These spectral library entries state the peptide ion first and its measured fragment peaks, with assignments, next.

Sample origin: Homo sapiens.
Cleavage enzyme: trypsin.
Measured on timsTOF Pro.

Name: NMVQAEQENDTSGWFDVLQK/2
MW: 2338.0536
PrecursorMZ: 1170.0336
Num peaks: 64
246.092 2 b2
275.172 2 y2
275.192 1
345.162 2 b3
361.187 2
388.259 3 y3
393.245 1
429.215 1
441.216 1
471.249 1
478.229 2
499.230 2
502.305 1
544.251 5 b5
546.259 1
575.261 1
602.354 2 y5
660.370 1
670.254 1
714.325 4
749.417 3 y6
750.413 8
766.346 2
773.363 1 a7
784.330 1 b7-NH3
801.341 4 b7
803.349 1
850.428 1
949.440 2
954.941 1
958.475 1
964.469 3
985.966 2
992.520 2 y8
1035.992 2
1047.987 3
1049.008 2
1068.071 3
1079.539 3 y9
1079.598 1
1109.531 2
1126.054 1
1127.474 2
1129.469 2
1153.526 5
1161.016 2 p-H2O²⁺
1161.515 4 p-NH3²⁺
1162.514 5
1162.574 2 y10-H2O
1163.040 2
1171.933 1
1172.572 3
1172.987 3
1374.592 2
1392.656 1 y12-NH3
1763.880 2
1994.911 4 y17
2272.109 2
2302.003 5
2337.128 8
2338.930 3
2339.068 100 p
2342.209 6
2345.051 29
Chance of being right: 0.99

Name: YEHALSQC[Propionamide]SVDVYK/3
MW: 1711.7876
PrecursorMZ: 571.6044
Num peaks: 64
302.136 6 SVD internal
310.179 19 y2
338.144 8 EHA internal
366.145 6
401.208 7
409.245 17 y3
415.192 6 b7²⁺
430.171 32 b3
442.685 5
444.209 5
450.210 5
452.198 5
470.225 6
473.215 7 a4
475.130 5
476.181 10 C[Propionamide]SVD internal
500.225 8
500.689 8
501.194 12
501.207 24 b4
520.253 8
524.274 40 y4
537.272 9
573.281 6
575.249 8
582.270 5
586.297 15 a5
597.284 7
614.292 55 b5
623.341 47 y5
653.283 5
659.354 14
669.849 5
673.328 6 a6
681.289 5
683.316 36 b6-H2O
701.323 18 b6
710.371 100 y6
718.350 16
744.347 5
761.388 5
764.375 9
765.381 13
771.887 5
789.903 7
797.917 11
801.402 6
811.376 29 b7-H2O
829.381 26 b7
846.385 7
884.418 63 y7
887.423 8
898.410 6
937.469 6
976.431 6
995.450 12 y8-NH3
996.517 8
1064.473 7
1129.504 8
1450.767 10
1500.465 7
1513.829 8
1537.794 18
1595.827 48
Chance of being right: 0.99